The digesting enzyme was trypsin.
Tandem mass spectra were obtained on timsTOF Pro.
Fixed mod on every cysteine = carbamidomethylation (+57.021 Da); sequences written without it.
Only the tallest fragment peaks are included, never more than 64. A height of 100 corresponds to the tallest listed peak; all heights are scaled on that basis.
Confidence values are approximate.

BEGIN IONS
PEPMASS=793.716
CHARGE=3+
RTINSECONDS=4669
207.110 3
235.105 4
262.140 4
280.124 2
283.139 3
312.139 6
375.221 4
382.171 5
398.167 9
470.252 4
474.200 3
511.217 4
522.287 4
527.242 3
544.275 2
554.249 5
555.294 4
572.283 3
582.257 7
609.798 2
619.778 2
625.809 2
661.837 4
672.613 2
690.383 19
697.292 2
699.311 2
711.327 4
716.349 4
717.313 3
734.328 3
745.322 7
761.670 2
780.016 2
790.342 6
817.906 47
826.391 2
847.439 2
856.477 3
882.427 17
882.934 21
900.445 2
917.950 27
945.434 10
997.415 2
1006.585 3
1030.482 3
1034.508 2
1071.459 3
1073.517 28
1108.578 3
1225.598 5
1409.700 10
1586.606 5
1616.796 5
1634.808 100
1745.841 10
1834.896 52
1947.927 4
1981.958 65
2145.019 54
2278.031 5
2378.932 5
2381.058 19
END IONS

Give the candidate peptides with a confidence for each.
AYYFAEPQSVDFRDPAFLDK (confident)

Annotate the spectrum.
1634.808 (y14), 1981.958 (y17), 2145.019 (y18), 1834.896 (y16), 817.906 (y14++), 917.950 (y16++), 882.934 (y15++ iso1), 690.383 (y6), 882.427 (y15++), 1745.841 (y15-H2O), 1409.700 (y12), 398.167 (b3), 745.322 (b6), 1616.796 (y14-H2O), 375.221 (y3), 511.217 (int YFAE), 661.837 (y11++), 262.140 (y2), 235.105 (b2), 522.287 (y4), 207.110 (a2), 1108.578 (y9), 527.242 (int PQSVD), 474.200 (int YYF), 544.275 (int PAFLD)

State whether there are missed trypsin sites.
1, after R13.